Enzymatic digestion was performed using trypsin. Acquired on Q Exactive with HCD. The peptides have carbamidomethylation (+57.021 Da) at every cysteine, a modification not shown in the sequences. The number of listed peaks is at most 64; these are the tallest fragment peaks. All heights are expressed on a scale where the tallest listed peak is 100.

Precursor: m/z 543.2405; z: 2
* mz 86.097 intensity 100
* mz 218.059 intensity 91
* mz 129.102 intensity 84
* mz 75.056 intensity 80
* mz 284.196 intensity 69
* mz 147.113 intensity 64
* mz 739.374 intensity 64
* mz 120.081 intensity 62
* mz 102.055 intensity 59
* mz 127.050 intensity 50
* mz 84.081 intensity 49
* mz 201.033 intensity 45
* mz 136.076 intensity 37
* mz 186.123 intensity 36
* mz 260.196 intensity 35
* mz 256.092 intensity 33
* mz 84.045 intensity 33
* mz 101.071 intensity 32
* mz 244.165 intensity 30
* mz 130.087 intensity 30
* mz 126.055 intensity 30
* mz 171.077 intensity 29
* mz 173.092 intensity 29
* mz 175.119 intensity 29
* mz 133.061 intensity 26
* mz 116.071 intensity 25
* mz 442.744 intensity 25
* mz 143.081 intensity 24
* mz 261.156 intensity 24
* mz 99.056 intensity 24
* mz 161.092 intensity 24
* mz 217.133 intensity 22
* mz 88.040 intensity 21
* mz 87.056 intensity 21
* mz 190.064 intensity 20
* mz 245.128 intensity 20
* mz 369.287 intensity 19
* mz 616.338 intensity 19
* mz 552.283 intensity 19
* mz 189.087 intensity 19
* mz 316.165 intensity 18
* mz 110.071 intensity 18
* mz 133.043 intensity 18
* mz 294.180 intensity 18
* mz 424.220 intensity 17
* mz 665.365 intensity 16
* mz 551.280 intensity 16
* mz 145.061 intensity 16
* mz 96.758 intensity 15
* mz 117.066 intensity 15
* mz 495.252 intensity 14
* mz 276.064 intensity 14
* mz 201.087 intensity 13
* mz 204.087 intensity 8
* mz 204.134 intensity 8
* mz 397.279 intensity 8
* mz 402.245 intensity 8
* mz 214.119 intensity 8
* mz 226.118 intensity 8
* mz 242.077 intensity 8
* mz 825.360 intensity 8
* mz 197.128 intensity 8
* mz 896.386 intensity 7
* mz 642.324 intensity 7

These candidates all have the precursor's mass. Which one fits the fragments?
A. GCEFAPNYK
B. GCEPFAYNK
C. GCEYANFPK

B, namely GCEPFAYNK. Series b and y, matched ions: 4 for A, 7 for B and 4 for C.

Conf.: 99%
Peak annotations: {"84.045": "imm E-H2O", "84.081": "imm K-NH3", "87.056": "imm N", "102.055": "imm E", "120.081": "imm F", "129.102": "y1-H2O", "130.087": "y1-NH3", "133.043": "imm C(cam)", "136.076": "imm Y", "147.113": "y1", "190.064": "a2", "218.059": "b2", "261.156": "y2", "316.165": "int(PFA)", "424.220": "y3", "495.252": "y4", "642.324": "y5", "739.374": "y6"}